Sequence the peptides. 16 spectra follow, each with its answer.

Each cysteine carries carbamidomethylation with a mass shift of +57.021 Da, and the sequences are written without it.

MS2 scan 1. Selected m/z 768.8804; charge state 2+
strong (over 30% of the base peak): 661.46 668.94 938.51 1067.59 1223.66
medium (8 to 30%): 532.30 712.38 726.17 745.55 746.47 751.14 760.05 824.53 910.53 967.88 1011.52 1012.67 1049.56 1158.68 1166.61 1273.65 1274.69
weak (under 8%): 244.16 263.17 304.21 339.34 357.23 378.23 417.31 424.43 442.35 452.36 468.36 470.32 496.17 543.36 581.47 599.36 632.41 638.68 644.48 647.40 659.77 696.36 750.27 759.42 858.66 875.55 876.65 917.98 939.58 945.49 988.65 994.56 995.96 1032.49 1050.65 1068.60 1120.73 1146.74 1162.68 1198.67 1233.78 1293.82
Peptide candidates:
1. LSLGVENYEDIER 99%
Share of listed intensity explained: 60%
Bond coverage: 11 of 12
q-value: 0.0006
Protein match: homocysteine desulfhydrase (NWMN_0351, A0A0H3KEB2)
Order taken from the database: E12-R13
Interpreted peaks: y8 (1067.59), y11^2 (668.94), y7 (938.51), y10 (1223.66), y5 (661.46), y6 (824.53), y9 (1166.61), p-18^2 (760.05), y4 (532.30), y12^2 (712.38), y8-18 (1049.56), b7-17 (696.36), b8-18 (858.66), b5 (470.32), y7 M+1 (939.58), b6-18 (581.47), b6 (599.36), y8 M+1 (1068.60), y5-17 (644.48), b5-18 (452.36), y3 (417.31), a5 (442.35), b10 (1120.73), b9-17 (988.65), y2 (304.21), b11 (1233.78)

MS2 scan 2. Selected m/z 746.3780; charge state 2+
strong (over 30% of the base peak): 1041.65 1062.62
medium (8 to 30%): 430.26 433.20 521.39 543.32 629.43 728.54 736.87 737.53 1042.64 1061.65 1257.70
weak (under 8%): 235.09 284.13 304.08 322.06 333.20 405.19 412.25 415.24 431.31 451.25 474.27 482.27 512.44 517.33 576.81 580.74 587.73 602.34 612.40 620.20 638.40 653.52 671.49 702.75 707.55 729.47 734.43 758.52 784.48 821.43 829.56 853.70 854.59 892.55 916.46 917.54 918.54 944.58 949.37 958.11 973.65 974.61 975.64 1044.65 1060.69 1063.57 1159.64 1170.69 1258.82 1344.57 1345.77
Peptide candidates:
1. SFSEPDASKLPWK 99%
Share of listed intensity explained: 69%
Bond coverage: 11 of 12
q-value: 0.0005
Order taken from the database: S1-F2
Interpreted peaks: y9 (1041.65), b10 (1062.62), y9^2 (521.39), y11^2 (629.43), y3 (430.26), y9 M+1 (1042.64), p-18^2 (737.53), b4-18 (433.20), y11 (1257.70), y4 (543.32), y5-18 (653.52), y7 (829.56), b10-18 (1044.65), y6 (758.52), b12 (1345.77), b7 (734.43), b9 (949.37), b10 M+1 (1063.57), y8 (944.58), y5 (671.49), y10 (1170.69), b3 (322.06), b2 (235.09), b4 (451.25), b11 (1159.64), y3 M+1 (431.31), y3-18 (412.25), b8 (821.43), y11 M+1 (1258.82), y2 (333.20)

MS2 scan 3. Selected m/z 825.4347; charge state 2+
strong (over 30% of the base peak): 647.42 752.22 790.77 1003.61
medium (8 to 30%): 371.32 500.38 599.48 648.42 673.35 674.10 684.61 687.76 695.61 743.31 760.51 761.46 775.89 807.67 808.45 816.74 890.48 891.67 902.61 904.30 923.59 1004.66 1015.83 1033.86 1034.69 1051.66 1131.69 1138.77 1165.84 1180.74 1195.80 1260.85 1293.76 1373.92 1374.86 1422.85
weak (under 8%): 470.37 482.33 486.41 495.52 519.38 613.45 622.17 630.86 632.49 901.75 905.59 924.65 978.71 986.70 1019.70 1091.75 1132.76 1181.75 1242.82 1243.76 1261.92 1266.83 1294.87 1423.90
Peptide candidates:
1. VKEIEQYIKELEE 99%
Share of listed intensity explained: 60%
Bond coverage: 11 of 12
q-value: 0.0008
Protein match: Uncharacterized protein (NWMN_0229, A0A0H3K5X4)
Order taken from the database: V1-K2
Interpreted peaks: b12^2 (752.22), b8 (1003.61), y5 (647.42), p-18^2 (816.74), b8 M+1 (1004.66), b11 (1373.92), y6 (760.51), b7 (890.48), b5 (599.48), y11 (1422.85), y7 (923.59), b11 M+1 (1374.86), b10 (1260.85), b9 (1131.69), y9 (1180.74), y8-17 (1034.69), y8 (1051.66), y5 M+1 (648.42), y10 (1293.76), y6 M+1 (761.46), b7 M+1 (891.67), b10-17 (1243.76), y11 M+1 (1423.90), b4 (470.37), y9 M+1 (1181.75), b9 M+1 (1132.76), b8-17 (986.70), b10-18 (1242.82), y4 (519.38), y7-18 (905.59), b10 M+1 (1261.92), y7 M+1 (924.65), y10 M+1 (1294.87)

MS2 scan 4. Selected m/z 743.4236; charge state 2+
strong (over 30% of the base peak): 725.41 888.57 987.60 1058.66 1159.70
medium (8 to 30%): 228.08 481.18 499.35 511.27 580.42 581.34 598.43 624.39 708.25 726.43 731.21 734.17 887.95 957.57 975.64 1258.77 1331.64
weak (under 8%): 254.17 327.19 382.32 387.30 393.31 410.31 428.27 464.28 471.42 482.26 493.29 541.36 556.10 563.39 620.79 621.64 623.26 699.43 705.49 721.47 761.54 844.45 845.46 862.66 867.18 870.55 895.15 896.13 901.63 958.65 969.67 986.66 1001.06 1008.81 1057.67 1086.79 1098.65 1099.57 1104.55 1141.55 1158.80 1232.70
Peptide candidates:
1. NLVTAVRDNDKLK 95%
Share of listed intensity explained: 52%
Bond coverage: 6 of 12
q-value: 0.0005
Protein match: Mobilization protein (pre, G9JVL5)
Order taken from the database: N1-L2, R7-D10, K11-K13
Interpreted peaks: y7 (888.57), y8 (987.60), y10 (1159.70), y9 (1058.66), b6 (598.43), b6-17 (581.34), y11 (1258.77), b6-18 or y10^2 (580.42), b5-18 (481.18), b5 (499.35), b2 (228.08), b4 (428.27), y8-18 (969.67), b10 (1098.65), b3 (327.19), y7-18 (870.55), a5 (471.42), b4-18 (410.31)

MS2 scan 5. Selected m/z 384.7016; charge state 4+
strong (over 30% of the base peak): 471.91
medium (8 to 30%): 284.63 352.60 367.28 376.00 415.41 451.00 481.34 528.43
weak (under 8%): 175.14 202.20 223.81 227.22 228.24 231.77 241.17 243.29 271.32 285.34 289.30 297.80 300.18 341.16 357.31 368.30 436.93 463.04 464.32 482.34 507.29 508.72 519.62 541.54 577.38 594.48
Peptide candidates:
1. SKHFAEELLNGYK 90%
Share of listed intensity explained: 68%
Bond coverage: 4 of 12
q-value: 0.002
Protein match: Putative universal stress protein SAV1710 (SAV1710, Q99TF3)
Order taken from the database: S1-E7, G11-K13
Interpreted peaks: b8^2 (471.91), y4 (481.34), b9^2 (528.43), y3 (367.28), b7^2 (415.41), b9^3 (352.60), y4^2 (241.17), y5^2 (297.80)

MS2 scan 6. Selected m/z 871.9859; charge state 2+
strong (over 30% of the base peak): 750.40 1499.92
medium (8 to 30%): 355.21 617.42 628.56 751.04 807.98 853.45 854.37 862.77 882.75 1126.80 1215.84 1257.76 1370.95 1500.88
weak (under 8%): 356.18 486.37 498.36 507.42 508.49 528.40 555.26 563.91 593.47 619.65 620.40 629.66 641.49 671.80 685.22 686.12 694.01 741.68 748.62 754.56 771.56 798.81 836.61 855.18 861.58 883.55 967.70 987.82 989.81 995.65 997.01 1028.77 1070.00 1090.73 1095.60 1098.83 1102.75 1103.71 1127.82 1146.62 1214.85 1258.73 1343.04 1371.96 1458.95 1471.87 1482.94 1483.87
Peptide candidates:
1. KRNEILQLMMLEPK 99%
Share of listed intensity explained: 64%
Bond coverage: 11 of 13
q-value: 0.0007
Protein match: FeS assembly ATPase SufC (sufC, A0A0H3K7Q2)
Order taken from the database: N3-E4, P13-K14
Interpreted peaks: b12 (1499.92), b12^2 (750.40), b12 M+1 (1500.88), b11 (1370.95), b10 (1257.76), b9 (1126.80), y13^2 (807.98), p-18^2 (862.77), b7 (882.75), y5 (617.42), y3-18 (355.21), y10 (1215.84), b6 (754.56), b4 (528.40), b11 M+1 (1371.96), b12-17 (1482.94), b7 M+1 (883.55), b8 (995.65), y6 (748.62), b5 (641.49), y9 (1102.75), y7 (861.58), y12 (1458.95), y4 (486.37), b10 M+1 (1258.73), b12-17 M+1 (1483.87), b9 M+1 (1127.82), a12 (1471.87), y9 M+1 (1103.71), a8 (967.70)

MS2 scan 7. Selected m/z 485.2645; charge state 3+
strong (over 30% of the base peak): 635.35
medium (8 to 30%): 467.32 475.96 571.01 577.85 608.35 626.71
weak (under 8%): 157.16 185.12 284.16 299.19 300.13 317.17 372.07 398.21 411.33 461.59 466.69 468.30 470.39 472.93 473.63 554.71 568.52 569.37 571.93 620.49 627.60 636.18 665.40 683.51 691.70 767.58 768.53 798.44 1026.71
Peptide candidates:
1. AIDGQITNFHLPK 90%
Share of listed intensity explained: 56%
Bond coverage: 3 of 12
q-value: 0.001
Protein match: S-adenosylmethionine:tRNA ribosyltransferase-isomerase (queA, A6QHI2)
Order taken from the database: G4-K13
Interpreted peaks: y11^2 (635.35), y11-18^2 or y11-17^2 (626.71), b5-18 (467.32), y10^2 (577.85), b2 (185.12), y12^3 (461.59), a2 (157.16), b3 (300.13)

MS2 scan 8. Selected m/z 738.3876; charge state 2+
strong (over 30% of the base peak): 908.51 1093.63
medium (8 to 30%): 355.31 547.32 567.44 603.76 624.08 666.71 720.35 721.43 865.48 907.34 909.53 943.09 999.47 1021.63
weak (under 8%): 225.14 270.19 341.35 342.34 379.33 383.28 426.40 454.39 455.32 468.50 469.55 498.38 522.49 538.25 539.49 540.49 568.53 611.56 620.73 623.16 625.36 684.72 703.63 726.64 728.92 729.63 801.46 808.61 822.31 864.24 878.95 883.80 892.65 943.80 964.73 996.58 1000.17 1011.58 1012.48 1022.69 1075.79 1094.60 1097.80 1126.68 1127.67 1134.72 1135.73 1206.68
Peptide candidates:
1. LGVIPMGTVNDFGR 90%
Share of listed intensity explained: 39%
Bond coverage: 5 of 13
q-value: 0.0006
Protein match: Diacylglycerol kinase (dagK, A6QIC6)
Order taken from the database: L1-V3, G7-D11, F12-R14
Interpreted peaks: y10 (1093.63), y10^2 (547.32), y11^2 (603.76), y8 (865.48), a4 (355.31), b3 (270.19), b4 (383.28), b6 (611.56), y9 (996.58), y11 (1206.68), b11 (1097.80), y3 (379.33), y10 M+1 (1094.60)

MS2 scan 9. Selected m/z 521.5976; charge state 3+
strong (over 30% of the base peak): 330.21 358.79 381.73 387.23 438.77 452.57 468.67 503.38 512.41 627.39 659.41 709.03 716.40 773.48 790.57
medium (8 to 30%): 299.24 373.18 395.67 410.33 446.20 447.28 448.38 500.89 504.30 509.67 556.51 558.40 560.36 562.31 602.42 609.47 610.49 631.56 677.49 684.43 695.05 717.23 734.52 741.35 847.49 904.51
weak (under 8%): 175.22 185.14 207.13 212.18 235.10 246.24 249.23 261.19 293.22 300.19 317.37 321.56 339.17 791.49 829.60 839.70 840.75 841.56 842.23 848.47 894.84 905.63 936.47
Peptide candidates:
1. IAHAYAYGGPNMAVK 99%
Share of listed intensity explained: 61%
Bond coverage: 11 of 14
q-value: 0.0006
Protein match: Cell envelope-related transcriptional attenuator (NWMN_2211, A0A0H3KIE3)
Order taken from the database: I1-A2, H3-Y5
Interpreted peaks: y8 (773.48), y6 (659.41), y6^2 (330.21), b7 (790.57), b14^2 (709.03), y8^2 (387.23), b6 (627.39), y7 (716.40), y9^2 (468.67), b9^2 (452.57), y7^2 (358.79), b8 (847.49), b7^2 (395.67), b9 (904.51), b11^2 (558.40), b5 (556.51), y5 (562.31), b6-18 (609.47), y7 M+1 (717.23), y3-18 (299.24), y3 (317.37), y9 (936.47), b7 M+1 (791.49), y2 (246.24), b9 M+1 (905.63), b2 (185.14), b8 M+1 (848.47)

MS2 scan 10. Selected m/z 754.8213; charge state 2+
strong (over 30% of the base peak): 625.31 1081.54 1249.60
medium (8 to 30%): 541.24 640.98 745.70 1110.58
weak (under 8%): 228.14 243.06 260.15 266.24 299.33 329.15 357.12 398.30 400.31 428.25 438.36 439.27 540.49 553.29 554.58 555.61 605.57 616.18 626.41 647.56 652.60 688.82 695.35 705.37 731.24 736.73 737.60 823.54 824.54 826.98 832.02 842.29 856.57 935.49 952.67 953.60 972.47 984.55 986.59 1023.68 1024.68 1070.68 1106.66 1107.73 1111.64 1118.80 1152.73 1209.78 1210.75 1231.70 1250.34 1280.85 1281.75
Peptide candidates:
1. VCPAPCESACVMK 99%
Share of listed intensity explained: 64%
Bond coverage: 5 of 12
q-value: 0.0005
Protein match: Glutamate synthase, small subunit (gltD, A0A0H3K6D0)
Order taken from the database: P3-A4, P5-E7, S8-A9, C10-K13
Interpreted peaks: y11^2 (625.31), y11 (1249.60), y9 (1081.54), y9^2 (541.24), p-18^2 (745.70), y12^2 (705.37), b4 (428.25), y6 (695.35), a4 (400.31), a3 (329.15), b9 (972.47)

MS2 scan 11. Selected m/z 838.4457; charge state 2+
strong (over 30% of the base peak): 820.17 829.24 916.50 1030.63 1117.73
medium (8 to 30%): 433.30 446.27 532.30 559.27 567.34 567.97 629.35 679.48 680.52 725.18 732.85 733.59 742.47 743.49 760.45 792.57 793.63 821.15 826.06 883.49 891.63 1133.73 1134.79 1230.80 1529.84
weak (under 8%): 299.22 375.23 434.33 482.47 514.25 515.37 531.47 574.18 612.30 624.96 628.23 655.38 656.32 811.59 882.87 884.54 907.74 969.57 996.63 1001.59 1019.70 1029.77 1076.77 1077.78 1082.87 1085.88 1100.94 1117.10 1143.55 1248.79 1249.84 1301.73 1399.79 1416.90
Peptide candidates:
1. FINAISNPNNSMIIK 99%
Share of listed intensity explained: 48%
Bond coverage: 6 of 14
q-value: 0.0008
Protein match: Uncharacterized protein (NWMN_1721, A0A0H3K982)
Order taken from the database: F1-N3, P8-I14
Interpreted peaks: y8 (916.50), y10 (1117.73), y9 (1030.63), p-18^2 (829.24), b4 (446.27), y11 (1230.80), b5 or y10^2 (559.27), b7 (760.45), b6-17 (629.35), b7-17 (743.49), b14 (1529.84), b7-18 (742.47), y12 (1301.73), b3 (375.23), b13-17 (1399.79), a5 (531.47)

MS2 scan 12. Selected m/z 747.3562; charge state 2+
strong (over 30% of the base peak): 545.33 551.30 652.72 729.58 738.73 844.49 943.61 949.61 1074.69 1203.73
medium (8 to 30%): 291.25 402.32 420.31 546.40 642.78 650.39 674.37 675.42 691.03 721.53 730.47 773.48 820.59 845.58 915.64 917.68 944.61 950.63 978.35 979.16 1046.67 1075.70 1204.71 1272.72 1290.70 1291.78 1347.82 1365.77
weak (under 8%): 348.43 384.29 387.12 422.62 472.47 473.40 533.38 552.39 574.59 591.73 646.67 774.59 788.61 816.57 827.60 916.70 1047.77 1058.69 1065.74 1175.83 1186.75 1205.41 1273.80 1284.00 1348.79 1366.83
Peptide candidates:
1. RICDEVAVMESGK 99%
Share of listed intensity explained: 71%
Bond coverage: 9 of 12
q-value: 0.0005
Protein match: Methionine import ATP-binding protein MetN 2 (metN2, Q99VG8)
Order taken from the database: R1-D4
Interpreted peaks: b8 (943.61), p-18^2 (738.73), b4 (545.33), b10 (1203.73), b9 (1074.69), y5 (551.30), y9 (949.61), b7 (844.49), b10 M+1 (1204.71), a9 or y10-18 (1046.67), b8 M+1 (944.61), y6 (650.39), y3 (291.25), b11 (1290.70), b5 (674.37), b6 (773.48), b12 (1347.82), y7 (721.53), y4 (420.31), a3 or y4-18 (402.32), b9 M+1 (1075.70), b7 M+1 (845.58), y9 M+1 (950.63), b11 M+1 (1291.78), b11-18 (1272.72), b4 M+1 (546.40), y8 (820.59), b12 M+1 (1348.79), y5 M+1 (552.39), b8^2 (472.47), b6 M+1 (774.59), a7 (816.57), y5-18 (533.38), b7-17 (827.60), b10-17 (1186.75)

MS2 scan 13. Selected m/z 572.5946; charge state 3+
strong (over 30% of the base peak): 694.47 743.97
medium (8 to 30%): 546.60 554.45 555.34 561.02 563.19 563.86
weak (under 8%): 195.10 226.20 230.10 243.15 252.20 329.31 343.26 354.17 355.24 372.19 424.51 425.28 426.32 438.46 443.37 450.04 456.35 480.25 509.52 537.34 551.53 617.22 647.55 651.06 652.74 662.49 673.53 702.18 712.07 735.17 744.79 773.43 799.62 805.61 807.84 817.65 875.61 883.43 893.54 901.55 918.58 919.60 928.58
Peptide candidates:
1. TQVSEWERDQYM(+15.99)K 90%
Share of listed intensity explained: 47%
Bond coverage: 5 of 12
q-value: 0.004
Order taken from the database: E5-Y11, M12-K13
Interpreted peaks: y11^2 (743.97), y10^2 (694.47), b2 (230.10), b11^2 (712.07), y9^2 (651.06), y12^2 (807.84)

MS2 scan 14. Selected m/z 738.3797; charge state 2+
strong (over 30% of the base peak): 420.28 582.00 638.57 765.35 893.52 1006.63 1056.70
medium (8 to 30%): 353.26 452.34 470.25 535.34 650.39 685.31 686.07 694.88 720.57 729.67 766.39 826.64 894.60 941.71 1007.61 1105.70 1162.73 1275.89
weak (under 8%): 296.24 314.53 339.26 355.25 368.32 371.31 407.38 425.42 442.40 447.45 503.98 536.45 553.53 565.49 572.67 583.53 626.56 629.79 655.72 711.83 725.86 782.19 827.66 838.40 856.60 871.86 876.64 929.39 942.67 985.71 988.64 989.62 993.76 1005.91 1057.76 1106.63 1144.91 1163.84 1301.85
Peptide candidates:
1. SLLGVLKDDDMNR 99%
Share of listed intensity explained: 86%
Bond coverage: 11 of 12
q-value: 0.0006
Protein match: Uncharacterized protein (NWMN_2209, A0A0H3KEM7)
Order taken from the database: M11-N12
Interpreted peaks: y8 (1006.63), y11^2 (638.57), y7 (893.52), y6 (765.35), y10^2 (582.00), y3 (420.28), b10 (1056.70), p-18^2 (729.67), y4 (535.34), y5 (650.39), y10 (1162.73), y8 M+1 (1007.61), y7 M+1 (894.60), b9 (941.71), y6 M+1 (766.39), b8 (826.64), y12-18^2 (686.07), y12^2 (694.88), b5 (470.25), b5-18 (452.34), b4-18 (353.26), y11 (1275.89), y9 (1105.70), y7^2 (447.45), y4 M+1 (536.45), b4 (371.31), b6-18 (565.49), y9^2 (553.53), b10 M+1 (1057.76), b6 (583.53), y10 M+1 (1163.84), y8^2 (503.98), y8-17 (989.62), b9 M+1 (942.67), a5 (442.40), y8-18 (988.64), b8 M+1 (827.66), y9 M+1 (1106.63), b12 (1301.85), b3-18 (296.24)

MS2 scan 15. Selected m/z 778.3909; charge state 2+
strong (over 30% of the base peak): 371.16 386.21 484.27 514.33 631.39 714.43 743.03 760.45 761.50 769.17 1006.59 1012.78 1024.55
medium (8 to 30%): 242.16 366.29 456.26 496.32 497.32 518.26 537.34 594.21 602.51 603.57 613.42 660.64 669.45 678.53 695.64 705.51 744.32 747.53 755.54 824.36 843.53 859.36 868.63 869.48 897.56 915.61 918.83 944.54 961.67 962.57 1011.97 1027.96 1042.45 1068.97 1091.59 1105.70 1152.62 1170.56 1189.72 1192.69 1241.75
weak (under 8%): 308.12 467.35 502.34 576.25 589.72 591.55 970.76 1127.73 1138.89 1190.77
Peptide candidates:
1. SIYTFTETVQPNR 99%
Share of listed intensity explained: 31%
Bond coverage: 9 of 12
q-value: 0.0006
Protein match: Uncharacterized protein (NWMN_1237, A0A0H3K7W8)
Order taken from the database: S1-I2, P11-R13
Interpreted peaks: y4 (514.33), y3 (386.21), p-18^2 (769.17), b9-18 (1024.55), y6 (714.43), y8 (944.54), b10 (1170.56), b9 (1042.45), y5 (613.42), y7 (843.53), y11^2 (678.53), y9 (1091.59), b10-18 (1152.62), y4-18 (496.32), y10 (1192.69), b7-18 (824.36)

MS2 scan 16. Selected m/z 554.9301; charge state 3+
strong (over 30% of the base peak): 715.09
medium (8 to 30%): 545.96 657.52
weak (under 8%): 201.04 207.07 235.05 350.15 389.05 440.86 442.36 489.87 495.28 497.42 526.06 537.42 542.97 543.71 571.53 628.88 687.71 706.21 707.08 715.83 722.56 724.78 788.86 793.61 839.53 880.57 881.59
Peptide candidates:
1. SFDGDYKQNINSFK 99%
Share of listed intensity explained: 70%
Bond coverage: 5 of 13
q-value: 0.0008
Protein match: Ferrichrome ABC transporter lipoprotein (NWMN_2078, A0A0H3K9U6)
Order taken from the database: S1-F2, Y6-I10, N11-K14
Interpreted peaks: y12^2 (715.09), y11^2 (657.52), a2 (207.07), y9^2 (571.53), b2 (235.05), y4 (495.28), y10^2 (628.88)

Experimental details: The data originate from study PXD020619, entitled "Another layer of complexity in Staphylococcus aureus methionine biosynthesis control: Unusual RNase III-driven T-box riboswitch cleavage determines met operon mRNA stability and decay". The sample derives from Staphylococcus aureus subsp. aureus str. Newman. Proteins were subjected to digestion with trypsin. Fragment masses are of low resolution, good to about 0.5 m/z.